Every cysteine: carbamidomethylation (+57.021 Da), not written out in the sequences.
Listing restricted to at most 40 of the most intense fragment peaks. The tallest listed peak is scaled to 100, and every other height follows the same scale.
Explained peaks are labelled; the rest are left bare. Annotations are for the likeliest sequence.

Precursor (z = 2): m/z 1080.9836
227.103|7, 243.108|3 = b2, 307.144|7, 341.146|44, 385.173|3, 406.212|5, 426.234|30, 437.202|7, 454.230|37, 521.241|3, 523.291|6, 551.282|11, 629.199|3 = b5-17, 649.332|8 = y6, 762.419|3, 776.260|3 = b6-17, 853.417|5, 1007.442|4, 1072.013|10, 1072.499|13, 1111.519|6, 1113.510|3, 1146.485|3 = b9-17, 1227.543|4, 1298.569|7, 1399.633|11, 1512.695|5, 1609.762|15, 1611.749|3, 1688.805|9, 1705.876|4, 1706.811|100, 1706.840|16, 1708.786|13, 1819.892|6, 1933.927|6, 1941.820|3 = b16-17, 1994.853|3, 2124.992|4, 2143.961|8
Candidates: {"QNCDQFEKLGEYGFQNAL": "weak, 60%", "none of these": "weak, 40%"}
Neutral mass: 2159.953 Da

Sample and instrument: Taxon: Homo sapiens. Sample details: strain: HEK293T; material: cell lysate immunoprecipitate; genotype: overexpression of tagged ZMYND8, ubiquitin and SPOP. Digestion: trypsin. Acquired on LTQ Orbitrap Elite. Fragment peaks have been charge-reduced to 1+ wherever their charge could be determined.